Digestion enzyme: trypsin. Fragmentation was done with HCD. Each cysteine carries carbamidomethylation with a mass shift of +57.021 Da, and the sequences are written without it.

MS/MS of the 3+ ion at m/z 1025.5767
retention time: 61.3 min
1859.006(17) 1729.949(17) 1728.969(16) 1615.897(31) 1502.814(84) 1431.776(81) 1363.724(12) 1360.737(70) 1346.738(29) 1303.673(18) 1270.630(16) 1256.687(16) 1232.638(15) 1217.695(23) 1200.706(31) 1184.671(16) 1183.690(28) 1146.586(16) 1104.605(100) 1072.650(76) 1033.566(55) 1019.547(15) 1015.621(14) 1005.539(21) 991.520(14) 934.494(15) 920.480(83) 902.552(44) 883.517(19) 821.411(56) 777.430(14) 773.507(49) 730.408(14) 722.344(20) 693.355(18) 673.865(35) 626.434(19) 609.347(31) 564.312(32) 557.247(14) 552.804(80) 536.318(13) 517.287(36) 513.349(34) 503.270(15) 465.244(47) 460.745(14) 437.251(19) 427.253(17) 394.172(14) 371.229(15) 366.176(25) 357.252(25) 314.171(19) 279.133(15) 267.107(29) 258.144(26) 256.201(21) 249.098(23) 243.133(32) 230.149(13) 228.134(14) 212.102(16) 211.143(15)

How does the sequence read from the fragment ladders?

Precursor: m/z 1025.5767; charge: 3+; neutral mass: 3073.708 Da.

From a start of water plus a proton (19.018), the y ions read from the C-terminal end:
y ion 357.252: +338.234 = a gap (residues unknown)
y ion 513.349: +156.097 = R
y ion 626.434: +113.085 = L/I
y ion 773.507: +147.073 = F
y ion 902.552: +129.045 = E
y ion 1015.621: +113.069 = L/I
y ion 1072.650: +57.029 = G
y ion 1200.706: +128.056 = Q
y ion 1360.737: +160.031 = C(+57.02)
y ion 1431.776: +71.039 = A
y ion 1502.814: +71.038 = A
y ion 1615.897: +113.083 = L/I
y ion 1728.969: +113.072 = L/I
The last y ion falls 1345.75 short of MH+, which corresponds to a gap (residues unknown)

b-ion series, N-terminus onward, starting at 1.007 (a proton):
b ion 465.244: +464.237 = a gap (residues unknown)
b ion 564.312: +99.068 = V
b ion 693.355: +129.043 = E
b ion 821.411: +128.056 = Q
b ion 920.480: +99.069 = V
b ion 1033.566: +113.086 = L/I
b ion 1104.605: +71.039 = A
b ion 1217.695: +113.090 = L/I
b ion 1346.738: +129.043 = E

Together the steps give <gap 464.237>VEQVLALELLAACQGLEFLR<gap 338.234>, with each open stretch written as its mass. Mass does not tell L from I, so L stands for either.

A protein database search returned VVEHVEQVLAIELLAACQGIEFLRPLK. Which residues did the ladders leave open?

VVEH weighs 464.238, for the gap of 464.237.
PLK weighs 338.232, for the gap of 338.234.
Whole peptide: calculated 3073.700 Da, measured 3073.708.

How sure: 99%
Annotated peaks: y3 = 357.25 | y4 = 513.35 | y5 = 626.43 | y6 = 773.51 | y7 = 902.55 | y8 = 1015.62 | y9 = 1072.65 | y10 = 1200.71 | y11 = 1360.74 | y12 = 1431.78 | y13 = 1502.81 | y14 = 1615.90 | y15 = 1728.97 | b4 = 465.24 | b5 = 564.31 | b6 = 693.36 | b7 = 821.41 | b8 = 920.48 | b8^2 = 460.75 | b9 = 1033.57 | b9^2 = 517.29 | b10 = 1104.61 | b10^2 = 552.80 | b11 = 1217.70 | b11^2 = 609.35 | b12 = 1346.74 | b12^2 = 673.87 | b13^2 = 730.41 | y10-NH3 = 1183.69 | a4 = 437.25 | a5 = 536.32 | internal PL = 211.14 | internal QV = 228.13 | internal IE = 243.13 | internal EH-H2O = 249.10 | internal EH = 267.11 | internal AIE = 314.17 | internal VEH = 366.18 | internal LAIE = 427.25